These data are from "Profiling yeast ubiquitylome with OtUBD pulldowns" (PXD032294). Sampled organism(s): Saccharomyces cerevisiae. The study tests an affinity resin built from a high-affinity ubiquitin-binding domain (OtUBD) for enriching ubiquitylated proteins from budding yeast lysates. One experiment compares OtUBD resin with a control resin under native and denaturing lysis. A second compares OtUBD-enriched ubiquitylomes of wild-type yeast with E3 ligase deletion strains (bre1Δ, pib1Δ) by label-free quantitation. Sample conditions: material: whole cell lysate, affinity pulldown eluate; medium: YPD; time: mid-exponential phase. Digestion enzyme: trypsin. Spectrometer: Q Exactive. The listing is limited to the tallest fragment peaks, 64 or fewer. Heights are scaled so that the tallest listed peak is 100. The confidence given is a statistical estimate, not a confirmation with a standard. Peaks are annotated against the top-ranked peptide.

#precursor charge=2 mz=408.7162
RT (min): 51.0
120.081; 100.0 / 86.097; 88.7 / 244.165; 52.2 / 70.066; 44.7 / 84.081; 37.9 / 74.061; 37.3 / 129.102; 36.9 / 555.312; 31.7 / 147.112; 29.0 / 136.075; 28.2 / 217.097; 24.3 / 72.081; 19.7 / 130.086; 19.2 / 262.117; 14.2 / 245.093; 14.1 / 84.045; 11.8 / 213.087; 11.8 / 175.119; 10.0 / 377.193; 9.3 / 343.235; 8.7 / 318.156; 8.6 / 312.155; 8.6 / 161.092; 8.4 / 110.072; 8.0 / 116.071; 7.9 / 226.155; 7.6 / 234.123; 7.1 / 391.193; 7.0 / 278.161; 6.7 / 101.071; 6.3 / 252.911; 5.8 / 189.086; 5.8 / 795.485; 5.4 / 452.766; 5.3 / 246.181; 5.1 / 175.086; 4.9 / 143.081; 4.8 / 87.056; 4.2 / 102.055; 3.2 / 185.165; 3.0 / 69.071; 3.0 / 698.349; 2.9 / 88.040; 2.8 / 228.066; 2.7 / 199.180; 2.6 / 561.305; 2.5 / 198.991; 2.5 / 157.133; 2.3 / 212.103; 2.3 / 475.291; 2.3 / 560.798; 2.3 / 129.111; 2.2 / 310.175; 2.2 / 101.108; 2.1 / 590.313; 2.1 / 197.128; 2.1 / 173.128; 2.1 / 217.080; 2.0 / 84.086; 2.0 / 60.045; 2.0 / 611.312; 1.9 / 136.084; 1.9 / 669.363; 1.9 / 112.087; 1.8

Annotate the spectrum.
120.081: F immonium, 244.165: y2, 70.066: P immonium, 84.081: K-NH3 immonium, 129.102: y1-H2O, 555.312: y5, 147.112: y1, 72.081: V immonium, 130.086: y1-NH3, 262.117: b2, 245.093: b2-NH3, 213.087: PD internal, 343.235: y3, 312.155: PDV internal, 226.155: y2-H2O, 234.123: a2, 278.161: y5 2+, 87.056: N immonium, 88.040: D immonium, 212.103: NP internal, 101.108: K immonium, 197.128: VP internal, 669.363: y6

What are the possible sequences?
  FNPDVPK - secure